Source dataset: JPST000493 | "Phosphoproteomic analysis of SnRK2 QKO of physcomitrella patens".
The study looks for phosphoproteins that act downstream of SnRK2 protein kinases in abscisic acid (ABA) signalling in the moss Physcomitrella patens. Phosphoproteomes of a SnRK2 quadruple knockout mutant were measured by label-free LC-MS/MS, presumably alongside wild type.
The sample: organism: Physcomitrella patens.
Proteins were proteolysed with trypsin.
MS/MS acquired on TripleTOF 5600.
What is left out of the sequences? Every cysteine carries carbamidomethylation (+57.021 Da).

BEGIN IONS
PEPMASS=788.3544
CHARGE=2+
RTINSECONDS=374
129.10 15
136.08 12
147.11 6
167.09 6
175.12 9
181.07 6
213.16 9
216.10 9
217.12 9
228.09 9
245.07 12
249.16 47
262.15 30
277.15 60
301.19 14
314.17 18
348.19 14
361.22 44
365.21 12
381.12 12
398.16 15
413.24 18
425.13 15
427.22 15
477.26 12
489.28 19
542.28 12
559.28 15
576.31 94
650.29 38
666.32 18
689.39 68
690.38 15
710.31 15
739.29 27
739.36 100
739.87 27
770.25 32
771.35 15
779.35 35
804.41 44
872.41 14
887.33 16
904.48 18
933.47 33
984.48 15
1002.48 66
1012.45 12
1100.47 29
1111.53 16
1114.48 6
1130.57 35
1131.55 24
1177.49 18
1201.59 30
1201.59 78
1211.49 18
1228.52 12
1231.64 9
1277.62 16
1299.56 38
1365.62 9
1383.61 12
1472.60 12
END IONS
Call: IYAQS(ph)EDLSQVSR [99%]
Monoisotopic mass: 1574.6978 Da
Mass error: -2.2 ppm
Explained intensity: 58%
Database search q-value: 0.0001
Stretches of unproven order: I1-Y2
Identified fragments: [(136.08, "Imm-Y"), (175.12, "y1"), (216.10, "int(SQ)"), (249.16, "a2"), (262.15, "y2"), (277.15, "b2"), (348.19, "b3"), (361.22, "y3"), (489.28, "y4"), (559.28, "y5-NH3"), (576.31, "y5"), (650.29, "y11²⁺"), (689.39, "y6"), (739.36, "precursor-H3PO4²⁺"), (779.35, "precursor-H2O²⁺"), (804.41, "y7"), (887.33, "b7"), (933.47, "y8"), (1002.48, "y9-H3PO4"), (1100.47, "y9"), (1201.59, "y11-H3PO4"), (1211.49, "y10-NH3"), (1228.52, "y10"), (1299.56, "y11"), (1383.61, "b12-H2O")]